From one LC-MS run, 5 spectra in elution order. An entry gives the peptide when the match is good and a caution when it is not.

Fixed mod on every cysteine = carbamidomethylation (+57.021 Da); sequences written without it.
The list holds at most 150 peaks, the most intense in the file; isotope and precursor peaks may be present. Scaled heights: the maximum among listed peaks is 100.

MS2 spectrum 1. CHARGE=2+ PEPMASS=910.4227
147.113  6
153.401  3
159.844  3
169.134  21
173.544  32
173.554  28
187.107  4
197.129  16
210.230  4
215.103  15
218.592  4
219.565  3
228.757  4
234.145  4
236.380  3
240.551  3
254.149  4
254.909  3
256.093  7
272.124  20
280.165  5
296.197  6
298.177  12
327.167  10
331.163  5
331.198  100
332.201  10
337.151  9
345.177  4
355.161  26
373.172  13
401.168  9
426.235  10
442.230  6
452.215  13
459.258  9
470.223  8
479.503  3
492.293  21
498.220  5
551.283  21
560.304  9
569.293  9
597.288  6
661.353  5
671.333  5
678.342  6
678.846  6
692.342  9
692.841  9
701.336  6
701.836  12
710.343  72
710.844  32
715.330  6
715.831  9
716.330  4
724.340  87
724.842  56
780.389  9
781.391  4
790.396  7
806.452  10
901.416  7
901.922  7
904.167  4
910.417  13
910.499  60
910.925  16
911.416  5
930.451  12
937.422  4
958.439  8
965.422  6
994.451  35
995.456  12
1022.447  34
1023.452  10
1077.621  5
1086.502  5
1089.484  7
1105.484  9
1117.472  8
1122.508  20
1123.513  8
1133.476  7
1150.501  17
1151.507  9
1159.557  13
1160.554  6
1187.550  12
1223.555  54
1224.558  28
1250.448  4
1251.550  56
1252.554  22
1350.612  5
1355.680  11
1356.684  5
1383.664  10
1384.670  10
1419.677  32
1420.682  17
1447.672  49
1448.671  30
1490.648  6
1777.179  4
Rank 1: VDGTPVT[Formyl]QGM[Oxidation]ETTQPSK 0.80 or another sequence or form 0.20
Interpreted peaks:
  147.113 y1
  169.134 internal PV-28
  187.107 a2
  197.129 internal PV
  215.103 b2
  234.145 y2
  272.124 b3
  280.165 internal TPV-18
  298.177 internal TPV
  327.167 internal TQP
  331.163 internal TTQ
  331.198 y3
  332.201 y3+i
  345.177 a4
  355.161 b4-18
  373.172 b4
  442.230 y4-17
  452.215 b5-18
  459.258 y4
  470.223 b5
  551.283 b6-18
  560.304 y5
  569.293 b6
  661.353 y6
  692.342 y13-64^2
  692.841 y13-64^2+i
  715.330 y13-18^2
  715.831 y13-17^2
  716.330 y13-17^2+i
  724.340 y13^2
  724.842 y13^2+i
  790.396 y7
  901.416 prec-18^2
  901.922 prec-18^2+i
  910.417 prec^2
  910.925 prec^2+i
  930.451 y9-64
  937.422 y8
  994.451 y9
  995.456 y9+i
  1105.484 y10-17
  1122.508 y10
  1123.513 y10+i
  1187.550 y11-64
  1251.550 y11
  1252.554 y11+i
  1350.612 y12
  1447.672 y13
  1448.671 y13+i

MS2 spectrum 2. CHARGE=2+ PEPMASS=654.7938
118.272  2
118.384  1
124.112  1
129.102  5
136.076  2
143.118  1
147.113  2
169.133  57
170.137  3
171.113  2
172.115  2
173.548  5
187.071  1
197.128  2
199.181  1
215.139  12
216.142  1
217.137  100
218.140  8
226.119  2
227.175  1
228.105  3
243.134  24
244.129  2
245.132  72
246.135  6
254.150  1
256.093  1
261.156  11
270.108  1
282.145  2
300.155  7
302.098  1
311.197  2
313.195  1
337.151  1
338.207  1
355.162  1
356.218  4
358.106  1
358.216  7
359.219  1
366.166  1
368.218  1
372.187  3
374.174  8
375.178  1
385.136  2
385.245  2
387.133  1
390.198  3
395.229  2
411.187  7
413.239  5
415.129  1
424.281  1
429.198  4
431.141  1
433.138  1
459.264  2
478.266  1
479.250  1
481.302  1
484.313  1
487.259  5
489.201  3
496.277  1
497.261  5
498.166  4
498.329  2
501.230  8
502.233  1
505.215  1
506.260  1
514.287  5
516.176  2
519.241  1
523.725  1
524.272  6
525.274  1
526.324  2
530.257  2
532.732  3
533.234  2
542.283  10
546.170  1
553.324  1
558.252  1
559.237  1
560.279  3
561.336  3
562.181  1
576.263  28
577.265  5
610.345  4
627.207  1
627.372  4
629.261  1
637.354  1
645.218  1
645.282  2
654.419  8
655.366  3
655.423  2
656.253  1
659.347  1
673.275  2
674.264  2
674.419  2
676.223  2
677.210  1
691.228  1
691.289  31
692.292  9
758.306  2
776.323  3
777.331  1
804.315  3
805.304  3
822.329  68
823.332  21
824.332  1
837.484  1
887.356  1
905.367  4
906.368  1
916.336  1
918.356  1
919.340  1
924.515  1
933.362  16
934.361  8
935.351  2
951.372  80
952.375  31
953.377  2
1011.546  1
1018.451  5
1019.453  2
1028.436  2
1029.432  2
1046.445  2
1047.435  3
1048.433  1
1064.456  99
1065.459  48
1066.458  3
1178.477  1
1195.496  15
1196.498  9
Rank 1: LMIEMDGT[Formyl]ENK 0.90
Modifications: formylation on T8
Bonds covered: 10 of 10
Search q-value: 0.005
Interpreted peaks:
  129.102 y1-18
  147.113 y1
  187.071 internal GT[Formyl]
  215.139 internal IE-28
  216.142 internal IE-28+i
  217.137 a2
  218.140 a2+i
  243.134 internal IE
  244.129 y2-17
  245.132 b2
  246.135 b2+i
  261.156 y2
  302.098 internal DGT[Formyl]
  358.216 b3
  359.219 b3+i
  372.187 y3-18
  374.174 internal MIE
  375.178 internal MIE+i
  390.198 y3
  431.141 internal DGT[Formyl]E
  433.138 internal EMDG
  459.264 a4
  487.259 b4
  489.201 internal IEMD
  501.230 y4-18
  502.233 y4-18+i
  505.215 internal MIEM
  519.241 y4
  523.725 y9-18^2
  532.732 y9^2
  533.234 y9^2+i
  558.252 y5-18
  559.237 y5-17
  576.263 y5
  577.265 y5+i
  673.275 y6-18
  674.264 y6-17
  691.289 y6
  692.292 y6+i
  804.315 y7-18
  805.304 y7-17
  822.329 y7
  823.332 y7+i
  824.332 y7+2i
  933.362 y8-18
  934.361 y8-18+i
  951.372 y8
  952.375 y8+i
  953.377 y8+2i
  1046.445 y9-18
  1047.435 y9-17
  1048.433 y9-17+i
  1064.456 y9
  1065.459 y9+i
  1066.458 y9+2i
  1178.477 y10-17
  1195.496 y10
  1196.498 y10+i

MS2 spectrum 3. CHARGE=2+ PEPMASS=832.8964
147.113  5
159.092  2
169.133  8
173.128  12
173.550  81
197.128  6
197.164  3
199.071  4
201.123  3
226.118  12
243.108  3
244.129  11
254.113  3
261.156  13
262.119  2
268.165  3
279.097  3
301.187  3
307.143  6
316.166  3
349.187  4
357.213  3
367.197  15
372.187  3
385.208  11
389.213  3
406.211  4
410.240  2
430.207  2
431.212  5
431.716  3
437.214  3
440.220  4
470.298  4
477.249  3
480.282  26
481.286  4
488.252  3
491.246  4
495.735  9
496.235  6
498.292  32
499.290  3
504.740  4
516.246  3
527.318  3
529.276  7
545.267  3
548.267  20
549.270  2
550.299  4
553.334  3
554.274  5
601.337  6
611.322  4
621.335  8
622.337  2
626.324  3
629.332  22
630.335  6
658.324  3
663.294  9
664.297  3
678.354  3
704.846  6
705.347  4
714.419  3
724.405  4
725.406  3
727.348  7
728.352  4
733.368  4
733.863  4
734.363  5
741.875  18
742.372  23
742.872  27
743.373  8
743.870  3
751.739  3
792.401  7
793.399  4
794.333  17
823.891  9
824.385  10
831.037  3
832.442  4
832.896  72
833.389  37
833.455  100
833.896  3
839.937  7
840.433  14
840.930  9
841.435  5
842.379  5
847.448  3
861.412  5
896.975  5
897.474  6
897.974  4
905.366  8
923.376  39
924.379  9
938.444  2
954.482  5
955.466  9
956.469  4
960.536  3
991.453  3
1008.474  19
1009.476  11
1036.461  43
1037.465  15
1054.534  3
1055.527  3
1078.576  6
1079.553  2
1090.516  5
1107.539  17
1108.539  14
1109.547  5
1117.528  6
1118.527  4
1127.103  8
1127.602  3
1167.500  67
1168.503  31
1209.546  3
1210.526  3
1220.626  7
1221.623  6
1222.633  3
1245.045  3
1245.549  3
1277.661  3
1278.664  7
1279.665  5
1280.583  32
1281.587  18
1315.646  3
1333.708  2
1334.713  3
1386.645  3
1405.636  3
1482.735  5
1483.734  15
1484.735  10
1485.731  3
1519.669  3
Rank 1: [Formyl]-IDKLMIEMDGTENK 0.80 or IDK[Formyl]LMIEMDGTENK 0.10
Same sequence; the site is what is uncertain.
Interpreted peaks for the leading candidate:
  147.113 y1
  244.129 y2-17
  261.156 y2
  357.213 a3
  367.197 b3-18
  372.187 y3-18
  385.208 b3
  470.298 a4
  480.282 b4-18
  481.286 b4-18+i
  488.252 internal DKLM
  491.246 y4
  498.292 b4
  548.267 y5
  549.270 y5+i
  601.337 a5
  611.322 b5-18
  629.332 b5
  630.335 b5+i
  663.294 y6
  664.297 y6+i
  704.846 y12^2
  705.347 y12^2+i
  724.405 b6-18
  725.406 b6-18+i
  794.333 y7
  823.891 prec-18^2
  824.385 prec-17^2
  832.896 prec^2
  905.366 y8-18
  923.376 y8
  924.379 y8+i
  1036.461 y9
  1037.465 y9+i
  1117.528 b9
  1118.527 b9+i
  1167.500 y10
  1168.503 y10+i
  1280.583 y11
  1281.587 y11+i

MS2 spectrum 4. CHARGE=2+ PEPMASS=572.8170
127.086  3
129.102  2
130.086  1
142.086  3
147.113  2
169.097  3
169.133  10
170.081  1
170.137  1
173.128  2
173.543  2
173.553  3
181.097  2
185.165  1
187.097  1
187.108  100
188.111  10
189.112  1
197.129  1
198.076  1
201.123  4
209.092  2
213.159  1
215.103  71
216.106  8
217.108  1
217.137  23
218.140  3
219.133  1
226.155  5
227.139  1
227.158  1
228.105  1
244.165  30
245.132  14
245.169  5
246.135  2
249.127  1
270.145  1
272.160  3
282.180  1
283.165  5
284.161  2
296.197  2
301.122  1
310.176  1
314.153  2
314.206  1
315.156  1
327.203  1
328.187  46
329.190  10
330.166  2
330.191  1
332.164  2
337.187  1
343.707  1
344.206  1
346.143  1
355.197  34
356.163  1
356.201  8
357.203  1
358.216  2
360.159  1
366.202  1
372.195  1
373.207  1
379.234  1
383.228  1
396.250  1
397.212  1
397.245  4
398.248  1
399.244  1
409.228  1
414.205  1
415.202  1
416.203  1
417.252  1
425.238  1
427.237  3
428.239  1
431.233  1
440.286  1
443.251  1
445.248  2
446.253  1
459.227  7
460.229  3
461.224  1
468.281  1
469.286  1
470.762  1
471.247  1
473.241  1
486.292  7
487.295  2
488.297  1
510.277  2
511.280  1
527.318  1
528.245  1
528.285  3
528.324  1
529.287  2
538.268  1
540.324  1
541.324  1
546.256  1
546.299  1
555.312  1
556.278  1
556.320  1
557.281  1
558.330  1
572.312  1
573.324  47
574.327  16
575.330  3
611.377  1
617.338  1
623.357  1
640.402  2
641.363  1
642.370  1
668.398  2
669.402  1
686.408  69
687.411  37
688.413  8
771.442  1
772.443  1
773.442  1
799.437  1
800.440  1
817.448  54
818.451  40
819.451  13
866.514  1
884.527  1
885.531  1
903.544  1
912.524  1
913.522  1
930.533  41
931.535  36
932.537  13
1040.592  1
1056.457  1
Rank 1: DVLMISLT[Formyl]PK 0.90
Modifications: formylation on T8
Bonds covered: 7 of 9
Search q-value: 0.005
Interpreted peaks:
  129.102 y1-18
  130.086 y1-17
  147.113 y1
  173.128 internal IS-28
  185.165 internal VL-28
  187.108 a2
  188.111 a2+i
  189.112 a2+2i
  201.123 internal IS
  213.159 internal VL
  215.103 b2
  216.106 b2+i
  217.108 b2+2i
  217.137 internal LM-28
  218.140 internal LM-28+i
  226.155 y2-18
  227.139 y2-17
  227.158 y2-18+i
  244.165 y2
  245.132 internal LM
  245.169 y2+i
  246.135 internal LM+i
  296.197 internal ISL-18
  310.176 b3-18
  314.153 internal MIS-18
  314.206 internal ISL
  315.156 internal MIS-18+i
  328.187 b3
  329.190 b3+i
  330.166 internal SLT[Formyl]
  330.191 b3+2i
  332.164 internal MIS
  343.707 y6^2
  344.206 y6^2+i
  355.197 y3-18
  356.201 y3-18+i
  357.203 y3-18+2i
  358.216 internal LMI
  373.207 y3
  409.228 y7^2
  431.233 a4
  443.251 internal ISLT[Formyl]
  445.248 internal LMIS
  446.253 internal LMIS+i
  459.227 b4
  460.229 b4+i
  468.281 y4-18
  469.286 y4-18+i
  486.292 y4
  487.295 y4+i
  488.297 y4+2i
  555.312 y5-18
  556.320 y5-18+i
  668.398 y6-18
  669.402 y6-18+i
  686.408 y6
  687.411 y6+i
  688.413 y6+2i
  799.437 y7-18
  800.440 y7-18+i
  817.448 y7
  818.451 y7+i
  819.451 y7+2i
  912.524 y8-18
  913.522 y8-18+i
  930.533 y8
  931.535 y8+i
  932.537 y8+2i

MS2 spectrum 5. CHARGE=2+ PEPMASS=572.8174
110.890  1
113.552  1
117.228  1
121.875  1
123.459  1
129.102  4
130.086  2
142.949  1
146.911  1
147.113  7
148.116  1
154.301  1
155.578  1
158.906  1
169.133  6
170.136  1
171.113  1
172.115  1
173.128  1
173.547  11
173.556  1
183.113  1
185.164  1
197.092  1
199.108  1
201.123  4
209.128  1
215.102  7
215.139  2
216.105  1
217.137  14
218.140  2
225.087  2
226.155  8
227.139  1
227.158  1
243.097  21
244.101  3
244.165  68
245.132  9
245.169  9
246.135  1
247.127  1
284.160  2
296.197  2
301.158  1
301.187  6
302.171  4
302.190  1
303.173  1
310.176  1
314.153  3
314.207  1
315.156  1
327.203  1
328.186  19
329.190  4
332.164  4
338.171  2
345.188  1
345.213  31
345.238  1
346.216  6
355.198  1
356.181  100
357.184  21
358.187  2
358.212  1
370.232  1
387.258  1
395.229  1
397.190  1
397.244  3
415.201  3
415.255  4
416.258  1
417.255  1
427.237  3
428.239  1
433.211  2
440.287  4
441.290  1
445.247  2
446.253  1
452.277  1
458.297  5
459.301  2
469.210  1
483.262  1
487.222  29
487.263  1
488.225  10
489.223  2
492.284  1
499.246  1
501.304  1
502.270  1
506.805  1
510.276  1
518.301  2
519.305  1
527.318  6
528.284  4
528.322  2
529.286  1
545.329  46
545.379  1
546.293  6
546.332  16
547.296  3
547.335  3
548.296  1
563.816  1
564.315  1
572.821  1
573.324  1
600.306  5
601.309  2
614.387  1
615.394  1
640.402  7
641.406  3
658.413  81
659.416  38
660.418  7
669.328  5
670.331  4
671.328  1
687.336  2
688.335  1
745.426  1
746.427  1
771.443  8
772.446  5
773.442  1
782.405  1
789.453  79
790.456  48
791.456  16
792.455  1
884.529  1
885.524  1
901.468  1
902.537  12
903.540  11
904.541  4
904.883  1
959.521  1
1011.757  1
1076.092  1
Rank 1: [Formyl]-DVLMISLTPK 0.90
Modifications: formylation on the N-terminus
Bonds covered: 9 of 9
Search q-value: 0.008
Interpreted peaks:
  129.102 y1-18
  130.086 y1-17
  147.113 y1
  148.116 y1+i
  171.113 internal TP-28
  173.128 internal IS-28
  183.113 internal IS-18
  199.108 internal TP
  201.123 internal IS
  215.102 a2
  215.139 internal LT
  216.105 a2+i
  217.137 internal LM-28
  218.140 internal LM-28+i
  225.087 b2-18
  226.155 y2-18
  227.139 y2-17
  227.158 y2-18+i
  243.097 b2
  244.101 b2+i
  244.165 y2
  245.132 internal LM
  245.169 y2+i
  246.135 internal LM+i
  284.160 internal SLT-18
  296.197 internal ISL-18
  302.171 internal SLT
  303.173 internal SLT+i
  314.153 internal MIS-18
  314.207 internal ISL
  315.156 internal MIS-18+i
  327.203 y3-18
  328.186 a3
  329.190 a3+i
  332.164 internal MIS
  338.171 b3-18
  345.213 y3
  346.216 y3+i
  356.181 b3
  357.184 b3+i
  358.187 b3+2i
  395.229 y7^2
  415.255 internal ISLT
  416.258 internal ISLT+i
  440.287 y4-18
  441.290 y4-18+i
  445.247 internal LMIS
  446.253 internal LMIS+i
  458.297 y4
  459.301 y4+i
  469.210 b4-18
  487.222 b4
  488.225 b4+i
  501.304 y9^2
  527.318 y5-18
  528.322 y5-18+i
  545.329 y5
  546.332 y5+i
  547.335 y5+2i
  563.816 prec-18^2
  564.315 prec-18^2+i
  572.821 prec^2
  573.324 prec^2+i
  600.306 b5
  601.309 b5+i
  640.402 y6-18
  641.406 y6-18+i
  658.413 y6
  659.416 y6+i
  660.418 y6+2i
  669.328 b6-18
  670.331 b6-18+i
  671.328 b6-18+2i
  687.336 b6
  688.335 b6+i
  771.443 y7-18
  772.446 y7-18+i
  773.442 y7-18+2i
  782.405 b7-18
  789.453 y7
  790.456 y7+i
  791.456 y7+2i
  792.455 y7+3i
  884.529 y8-18
  901.468 b8
  902.537 y8
  903.540 y8+i
  904.541 y8+2i

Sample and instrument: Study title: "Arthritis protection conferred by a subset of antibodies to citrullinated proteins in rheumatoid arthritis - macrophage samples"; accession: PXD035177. The sample material stems from Mus musculus. Recorded for this sample: material: macrophage protein extract; treatment: LPS stimulation overnight; dose: 500 ng/ml LPS; extract: immunoprecipitation with biotinylated monoclonal antibody. Proteins were cut into peptides with trypsin. Instrument: Orbitrap Fusion Lumos; fragmentation: HCD.